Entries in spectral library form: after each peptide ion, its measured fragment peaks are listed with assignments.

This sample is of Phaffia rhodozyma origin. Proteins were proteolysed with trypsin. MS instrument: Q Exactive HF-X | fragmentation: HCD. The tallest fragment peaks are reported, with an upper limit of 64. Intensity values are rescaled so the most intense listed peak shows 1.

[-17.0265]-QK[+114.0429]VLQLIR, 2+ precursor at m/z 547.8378
```text
110.072: 0.159;
120.081: 0.201;
129.102: 0.291;
133.086: 0.232;
136.076: 0.593;
141.102: 0.118;
147.113: 0.100;
156.076: 0.081;
157.097: 0.095;
157.134: 0.189;
159.092: 0.122;
175.119: 0.578 = y1+;
177.112: 0.070;
184.073: 0.093;
185.128: 0.134;
187.144: 0.113;
199.180: 0.071;
211.144: 0.064;
215.138: 0.073;
217.133: 0.066;
221.128: 0.070;
228.134: 0.068;
240.134: 0.182;
269.160: 0.086;
271.140: 0.101;
286.139: 0.069;
288.134: 0.063;
288.203: 0.244 = y2+;
297.155: 0.501;
299.139: 0.732;
302.306: 0.076;
326.182: 0.124 = a2+;
327.133: 0.313;
339.202: 0.064;
354.177: 0.500 = b2+;
396.224: 0.131;
397.220: 0.063;
401.287: 0.556 = y3+;
411.222: 0.157;
425.250: 0.096 = a3+;
453.245: 0.250 = b3+;
477.050: 0.068;
482.282: 0.134;
490.817: 0.286;
510.291: 0.086;
519.327: 0.323;
529.346: 0.589 = y4+;
538.334: 0.061;
577.353: 0.071;
577.531: 0.061;
581.351: 0.218;
594.372: 0.183;
642.429: 1.000 = y5+;
656.397: 0.516;
712.647: 0.079;
741.497: 0.738 = y6+;
769.482: 0.223;
806.382: 0.093;
808.474: 0.065;
902.191: 0.067;
902.537: 0.060 = b7-H2O+;
967.536: 0.086;
968.538: 0.137;
980.619: 0.132
```
Match probability: 99%

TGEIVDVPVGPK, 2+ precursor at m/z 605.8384
```text
129.066: 0.011;
130.050: 0.030;
131.081: 0.087 = a2+;
141.066: 0.016 = b2-H2O+;
147.113: 0.015 = y1+;
159.076: 0.471 = b2+;
169.133: 0.019 = int(VP-CO);
185.165: 0.055 = int(IV-CO);
187.071: 0.085 = int(GE);
187.107: 0.011 = int(VD-CO);
197.128: 0.100 = int(VP);
201.123: 0.014;
213.160: 0.028 = int(IV);
215.103: 0.023 = int(VD);
215.139: 0.091 = int(EI-CO);
217.364: 0.015;
225.123: 0.014 = int(EI-H2O);
226.155: 0.020 = y2-H2O+;
243.134: 0.097 = int(EI);
244.165: 0.070 = y2+;
252.098: 0.011;
254.150: 0.041 = int(PVG);
260.124: 0.079 = a3+;
270.108: 0.070 = b3-H2O+;
272.160: 0.013;
283.176: 0.015 = y3-H2O+;
288.119: 1.000 = b3+;
296.197: 0.012 = int(VPV);
300.155: 0.061 = int(GEI);
301.187: 0.217 = y3+;
314.171: 0.017 = int(VDV);
324.192: 0.012;
328.186: 0.019 = int(IVD);
342.167: 0.031;
355.197: 0.038;
369.176: 0.012;
369.213: 0.011;
373.208: 0.101 = a4+;
383.193: 0.043 = b4-H2O+;
387.188: 0.040;
400.256: 0.015 = y4+;
401.203: 0.173 = b4+;
405.739: 0.014 = y8++;
411.224: 0.010 = int(VDVP);
427.254: 0.012 = int(IVDV);
439.218: 0.020;
454.266: 0.012;
455.249: 0.024;
468.246: 0.015;
472.276: 0.024 = a5+;
479.296: 0.020;
482.260: 0.014 = b5-H2O+;
497.308: 0.591 = y5+;
500.272: 0.019 = b5+;
567.313: 0.016;
578.368: 0.016;
596.376: 0.369 = y6+;
615.299: 0.016 = b6+;
711.403: 0.646 = y7+;
810.471: 0.763 = y8+;
923.556: 0.296 = y9+;
1034.586: 0.012 = y10-H2O+;
1052.599: 0.033 = y10+;
1109.619: 0.026 = y11+
```
Match probability: 99%

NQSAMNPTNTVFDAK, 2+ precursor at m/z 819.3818
```text
115.050: 0.047;
129.102: 0.043 = y1-H2O+;
130.086: 0.035 = y1-NH3+;
132.077: 0.382;
147.113: 0.071 = y1+;
184.072: 0.054;
198.087: 0.043 = int(QS-H2O);
209.056: 0.115;
215.114: 0.040 = a2+;
216.098: 0.037 = int(QS);
218.150: 0.195 = y2+;
225.098: 0.036 = b2-H2O+;
226.082: 0.410 = b2-NH3+;
243.109: 0.843 = b2+;
246.090: 0.071 = int(MN);
269.124: 0.042;
295.103: 0.134;
295.140: 0.034 = int(NPT-H2O);
296.088: 0.052;
297.119: 0.079;
312.130: 0.258 = b3-H2O+;
313.114: 0.065 = b3-NH3+;
313.150: 0.043 = int(NPT);
330.141: 0.182 = b3+;
333.177: 0.124 = y3+;
348.130: 0.035;
349.113: 0.044;
366.140: 0.151;
367.123: 0.039;
383.167: 0.429 = b4-H2O+;
384.148: 0.078 = b4-NH3+;
396.188: 0.043;
401.177: 0.145 = b4+;
404.160: 0.044 = int(SAMN);
414.198: 0.058 = int(PTNT);
453.173: 0.050;
456.220: 0.057;
480.245: 0.307 = y4+;
495.256: 0.066;
496.756: 0.034 = y9++;
513.266: 0.058 = int(PTNTV);
515.190: 0.039 = b5-NH3+;
532.218: 0.083 = b5+;
579.313: 0.103 = y5+;
594.196: 0.031;
609.299: 0.030;
612.207: 0.049;
629.233: 0.047 = b6-NH3+;
646.261: 0.049 = b6+;
680.362: 0.101 = y6+;
757.352: 0.032;
758.346: 0.039;
775.362: 0.114;
794.405: 0.089 = y7+;
889.404: 0.032;
895.452: 0.083 = y8+;
974.494: 0.076 = y9-H2O+;
975.485: 0.056 = y9-NH3+;
992.505: 1.000 = y9+;
1089.526: 0.047 = y10-NH3+;
1106.548: 0.410 = y10+;
1237.588: 0.296 = y11+;
1308.626: 0.169 = y12+;
1395.657: 0.322 = y13+
```
Match probability: 99%

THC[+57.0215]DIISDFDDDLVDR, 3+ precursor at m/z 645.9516
```text
110.072: 0.038 = imm. H;
120.081: 0.810 = imm. F;
129.102: 0.036;
136.075: 0.043;
157.061: 0.048;
159.092: 0.039;
173.128: 0.033 = int(IS-CO);
175.072: 0.046 = int(SD-CO);
175.119: 0.404 = y1+;
184.073: 0.052;
195.088: 0.038;
199.180: 0.087 = int(II-CO);
200.139: 0.033;
201.123: 0.055 = int(IS);
203.066: 0.189 = int(SD);
227.176: 0.031 = int(II);
231.061: 0.041 = int(DD);
235.107: 0.209 = int(DF-CO);
239.114: 0.263 = b2+;
263.102: 0.137 = int(DF);
273.119: 0.045 = y2-NH3+;
276.065: 0.040 = int(C[+57.0215]D);
290.146: 0.201 = y2+;
298.139: 0.037;
300.133: 0.172;
304.129: 0.035;
346.088: 0.063 = int(DDD);
350.134: 0.038 = int(SDF);
356.676: 0.040;
361.154: 0.032;
378.130: 0.076 = int(DFD);
389.149: 0.091 = int(C[+57.0215]DI);
389.214: 0.327 = y3+;
399.144: 0.101 = b3+;
413.123: 0.035 = int(HC[+57.0215]D);
414.190: 0.037 = b7++;
459.172: 0.033 = int(DDDL);
465.161: 0.054 = int(SDFD);
493.156: 0.032 = int(DFDD);
497.727: 0.042 = y8++;
502.298: 0.383 = y4+;
514.171: 0.383 = b4+;
526.207: 0.034 = int(HC[+57.0215]DI);
554.201: 0.031;
599.260: 0.231 = a5+;
609.246: 0.087 = b5-H2O+;
617.325: 0.359 = y5+;
627.255: 1.000 = b5+;
712.342: 0.049 = a6+;
722.326: 0.052 = b6-H2O+;
732.352: 0.533 = y6+;
740.339: 0.292 = b6+;
809.362: 0.042 = b7-H2O+;
827.368: 0.050 = b7+;
829.374: 0.044 = y7-H2O+;
847.378: 0.679 = y7+;
924.389: 0.051 = b8-H2O+;
942.397: 0.226 = b8+;
994.446: 0.247 = y8+;
1063.555: 0.034;
1064.554: 0.086;
1109.473: 0.120 = y9+;
1178.492: 0.053 = y10-H2O+;
1196.506: 0.266 = y10+
```
Match probability: 99%

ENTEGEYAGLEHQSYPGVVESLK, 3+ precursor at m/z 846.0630
```text
110.072: 0.122 = imm. H;
120.080: 0.121;
129.102: 0.238 = y1-H2O+;
136.075: 0.234 = imm. Y;
147.113: 0.244 = y1+;
175.119: 0.126;
187.071: 0.196 = int(EG);
199.071: 0.203;
208.072: 0.122;
211.144: 0.122;
213.087: 0.136 = int(TE-H2O);
216.098: 0.244 = a2+;
226.082: 0.649 = b2-H2O+;
231.097: 0.180 = int(TE);
232.140: 0.237;
244.093: 0.398 = b2+;
256.952: 0.137;
281.123: 0.219;
299.135: 0.236;
309.119: 0.326;
327.130: 0.618 = b3-H2O+;
345.140: 0.157 = b3+;
347.228: 0.293 = y3+;
414.744: 0.202 = y8++;
438.161: 0.395;
456.172: 0.127 = b4-H2O+;
463.245: 0.190;
476.271: 0.231 = y4+;
482.259: 0.128 = int(PGVVE);
490.199: 0.163;
495.181: 0.214;
523.766: 0.284;
546.743: 0.156;
575.337: 0.198 = y5+;
672.351: 0.191 = y12++;
689.313: 0.145;
731.429: 0.141 = y7+;
746.051: 0.172;
746.387: 0.800;
773.373: 0.149;
821.923: 0.457 = y15++;
828.483: 1.000 = y8+;
857.447: 0.434 = y16++;
925.487: 0.629;
938.974: 0.526 = y17++;
962.464: 0.243;
991.541: 0.209 = y9+;
1003.493: 0.216 = y18++;
1022.999: 0.132 = y19-H2O++;
1024.513: 0.293;
1032.008: 0.873 = y19++;
1046.519: 0.223;
1070.542: 0.184;
1078.581: 0.421 = y10+;
1096.522: 0.218 = y20++;
1119.078: 0.372;
1147.052: 0.175 = y21++;
1147.548: 0.293 = y21++ iso1;
1206.630: 0.160 = y11+;
1343.697: 0.157 = y12+;
1604.060: 0.124;
2308.903: 0.137;
2310.734: 0.152;
2318.121: 0.142
```
Match probability: 99%

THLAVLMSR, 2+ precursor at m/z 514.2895
```text
110.072: 0.604 = imm. H;
120.081: 0.287;
129.102: 0.084;
130.086: 0.081;
136.076: 0.187;
144.490: 0.053;
144.539: 0.052;
147.113: 0.159;
159.092: 0.114;
166.061: 0.090;
167.093: 0.154;
175.119: 0.302 = y1+;
178.641: 0.056;
183.150: 0.054;
195.087: 0.323;
207.112: 0.068;
211.119: 0.094 = a2+;
217.085: 0.124;
221.103: 0.077 = b2-H2O+;
221.128: 0.066;
222.087: 0.138;
223.155: 0.068 = int(HL-CO);
225.098: 0.054;
239.114: 1.000 = b2+;
239.127: 0.051;
244.166: 0.067;
245.125: 0.052 = y2-NH3+;
251.150: 0.123 = int(HL);
256.846: 0.053;
271.177: 0.072;
284.197: 0.073 = int(LAV);
296.150: 0.129;
324.146: 0.152;
342.453: 0.049;
352.197: 0.273 = b3+;
375.234: 0.106;
400.949: 0.051;
401.073: 0.049;
401.502: 0.053;
401.826: 0.060;
423.233: 0.052 = b4+;
463.766: 0.177 = y8++;
477.246: 0.049;
478.271: 0.050;
486.317: 0.074;
506.276: 0.089 = y4+;
578.736: 0.062;
578.915: 0.060;
605.342: 0.133 = y5+;
646.351: 0.052;
676.381: 0.675 = y6+;
703.373: 0.211;
712.992: 0.056;
714.540: 0.075;
787.433: 0.065;
789.465: 0.869 = y7+;
792.434: 0.052;
879.469: 0.063;
889.451: 0.180;
902.210: 0.055;
902.643: 0.055;
903.757: 0.052;
904.091: 0.051;
904.545: 0.057
```
Match probability: 99%